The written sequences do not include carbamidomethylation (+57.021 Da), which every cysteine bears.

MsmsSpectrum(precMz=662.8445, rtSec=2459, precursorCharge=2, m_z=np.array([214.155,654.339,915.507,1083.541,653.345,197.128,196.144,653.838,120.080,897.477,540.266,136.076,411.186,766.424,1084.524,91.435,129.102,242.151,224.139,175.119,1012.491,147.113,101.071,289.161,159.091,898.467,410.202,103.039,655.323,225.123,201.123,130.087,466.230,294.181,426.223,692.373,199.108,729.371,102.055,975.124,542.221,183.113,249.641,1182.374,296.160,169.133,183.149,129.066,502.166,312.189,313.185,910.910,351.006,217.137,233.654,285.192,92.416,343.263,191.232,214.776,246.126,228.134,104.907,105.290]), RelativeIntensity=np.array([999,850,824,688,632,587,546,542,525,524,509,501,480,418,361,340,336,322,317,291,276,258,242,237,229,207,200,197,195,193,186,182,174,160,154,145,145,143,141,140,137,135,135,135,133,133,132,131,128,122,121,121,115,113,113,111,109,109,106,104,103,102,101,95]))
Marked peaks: 101.071: a1, 175.119: y1, 214.155: a2, 224.139: b2-H2O, 225.123: b2-NH3, 228.134: internal LN, 242.151: b2, 285.192: a3, 289.161: y2, 296.160: b3-NH3, 313.185: b3, 410.202: b4-H2O, 411.186: b4-NH3, 426.223: y3, 540.266: y4, 542.221: b5-NH3, 653.345: y5, 653.838: parent-H2O++, 654.339: parent-NH3++, 655.323: b6-NH3, 766.424: y6, 897.477: y7, 1012.491: y8, 1083.541: y9
Leading candidate: QLADMLLNHNR 99%
Modified residues: none
Elemental formula: C55H93N19O17S
Monoisotopic mass: 1323.6718 Da
Mass error: +2.0 ppm
Explained intensity: 50%
Bonds covered: 9 of 10
From protein: Myb-binding protein 1A (Mybbp1a, Q7TPV4)
Taxon: Mus musculus
Specificity: one end was not made by the enzyme

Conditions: Taxon: Mus musculus. Conditions of this sample: strain: B16F10; material: cells; genotype: stable expression of TurboID-MFN2; extract: streptavidin pull-down of biotinylated proteins. The proteins had been digested by trypsin. Note that the data were acquired on Q Exactive with HCD fragmentation.